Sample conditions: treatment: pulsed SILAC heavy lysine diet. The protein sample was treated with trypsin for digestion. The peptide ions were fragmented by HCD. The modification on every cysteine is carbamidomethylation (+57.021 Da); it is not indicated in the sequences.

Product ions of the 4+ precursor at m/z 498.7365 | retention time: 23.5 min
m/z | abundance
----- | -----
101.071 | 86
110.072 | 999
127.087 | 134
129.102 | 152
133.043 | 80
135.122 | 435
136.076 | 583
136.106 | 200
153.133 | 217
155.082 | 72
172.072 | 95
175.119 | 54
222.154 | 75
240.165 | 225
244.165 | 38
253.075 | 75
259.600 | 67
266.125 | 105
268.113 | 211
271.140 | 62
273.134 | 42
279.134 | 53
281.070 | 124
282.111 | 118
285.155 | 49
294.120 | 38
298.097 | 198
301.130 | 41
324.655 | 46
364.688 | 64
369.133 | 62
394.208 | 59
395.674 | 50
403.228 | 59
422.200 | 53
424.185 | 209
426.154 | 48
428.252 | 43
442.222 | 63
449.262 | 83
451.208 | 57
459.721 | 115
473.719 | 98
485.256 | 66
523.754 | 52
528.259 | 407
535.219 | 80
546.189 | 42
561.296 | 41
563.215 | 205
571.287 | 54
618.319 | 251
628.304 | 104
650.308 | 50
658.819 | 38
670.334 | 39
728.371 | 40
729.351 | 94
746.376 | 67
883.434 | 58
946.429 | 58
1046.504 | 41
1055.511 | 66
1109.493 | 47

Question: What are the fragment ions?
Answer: [(110.072, "immonium H"), (136.076, "immonium Y"), (135.122, "y_1-H2O"), (528.259, "internal-VYHQ"), (618.319, "y_6"), (240.165, "y_2"), (153.133, "y_1"), (424.185, "b_8(2+)"), (563.215, "b_5"), (136.106, "y_1-NH3"), (298.097, "b_2"), (282.111, "b_5(2+)"), (266.125, "internal-HQ"), (473.719, "b_9(2+)"), (172.072, "internal-NG"), (729.351, "y_7-NH3"), (101.071, "immonium Q"), (535.219, "a_5"), (133.043, "a_1"), (222.154, "y_2-H2O"), (746.376, "y_7"), (364.688, "y_7-H2O(2+)"), (442.222, "y_8(2+)"), (369.133, "b_3"), (271.140, "internal-NGV"), (403.228, "y_3"), (883.434, "y_8"), (946.429, "b_9"), (523.754, "y_9(2+)"), (395.674, "b_7(2+)"), (650.308, "y_12-NH3(2+)"), (285.155, "internal-LNG"), (426.154, "b_4"), (1109.493, "b_10"), (273.134, "internal-YH-CO"), (1046.504, "y_9"), (561.296, "y_5"), (301.130, "internal-YH"), (728.371, "y_7-H2O"), (658.819, "y_12(2+)")]

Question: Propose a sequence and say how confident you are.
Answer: CHAGHLNGVYHQGGTYSK(+6), 99%

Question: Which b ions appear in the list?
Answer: b2, b3, b4, b5, b7, b8, b9 and b10.

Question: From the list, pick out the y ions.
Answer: y1, y2, y3, y5, y6, y7, y8, y9 and y12.